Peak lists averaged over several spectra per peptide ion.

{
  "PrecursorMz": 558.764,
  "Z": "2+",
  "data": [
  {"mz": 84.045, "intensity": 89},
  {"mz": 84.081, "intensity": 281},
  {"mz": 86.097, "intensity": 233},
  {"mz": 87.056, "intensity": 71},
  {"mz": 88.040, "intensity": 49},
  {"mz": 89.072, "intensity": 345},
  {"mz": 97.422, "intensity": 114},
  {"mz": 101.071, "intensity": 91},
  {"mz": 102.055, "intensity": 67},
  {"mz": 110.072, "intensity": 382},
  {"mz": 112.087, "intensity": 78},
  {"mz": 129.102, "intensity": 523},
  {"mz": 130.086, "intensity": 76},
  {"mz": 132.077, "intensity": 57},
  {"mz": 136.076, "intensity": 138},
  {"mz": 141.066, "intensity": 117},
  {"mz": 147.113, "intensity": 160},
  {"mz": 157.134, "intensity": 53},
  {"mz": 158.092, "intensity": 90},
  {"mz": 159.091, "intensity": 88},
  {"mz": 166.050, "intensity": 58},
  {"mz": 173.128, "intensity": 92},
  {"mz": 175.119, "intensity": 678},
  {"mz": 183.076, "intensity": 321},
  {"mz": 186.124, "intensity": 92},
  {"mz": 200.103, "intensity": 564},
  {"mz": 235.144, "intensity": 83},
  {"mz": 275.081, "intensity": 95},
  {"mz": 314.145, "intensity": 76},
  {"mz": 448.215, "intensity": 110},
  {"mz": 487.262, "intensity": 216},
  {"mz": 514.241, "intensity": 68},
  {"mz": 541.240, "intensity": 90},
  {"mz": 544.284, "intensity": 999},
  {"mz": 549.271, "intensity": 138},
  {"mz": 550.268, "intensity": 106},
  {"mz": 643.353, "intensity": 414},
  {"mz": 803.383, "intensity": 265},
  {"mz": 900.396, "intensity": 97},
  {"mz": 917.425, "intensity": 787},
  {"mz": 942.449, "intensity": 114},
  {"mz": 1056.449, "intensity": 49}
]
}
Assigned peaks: 84.045 -> imm. Q-NH3 | 87.056 -> imm. N | 101.071 -> imm. Q | 112.087 -> imm. R-NH3 | 158.092 -> y(1)-NH3 | 175.119 -> y(1) | 183.076 -> b(2)-NH3 | 200.103 -> b(2) | 275.081 -> internal-NC[Carbamidomethyl] | 314.145 -> b(3) | 487.262 -> y(4) | 514.241 -> y(9)-H2O++ | 544.284 -> y(5) | 643.353 -> y(6) | 803.383 -> y(7) | 900.396 -> y(8)-NH3 | 917.425 -> y(8)
Top candidate: AQNC[Carbamidomethyl]VGPNTR
Match probability: 0.99
PTMs: carbamidomethylation on C4
Chemical formula: C43H73N17O16S
Intensity explained: 58%
Cleavages seen: 6 of 9
Source protein: ATP-dependent RNA helicase HrpB (hrpB, P37024)
Protein positions: 86-95
Species: Escherichia coli

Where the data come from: Organism: Escherichia coli. The peptide ions were fragmented by HCD.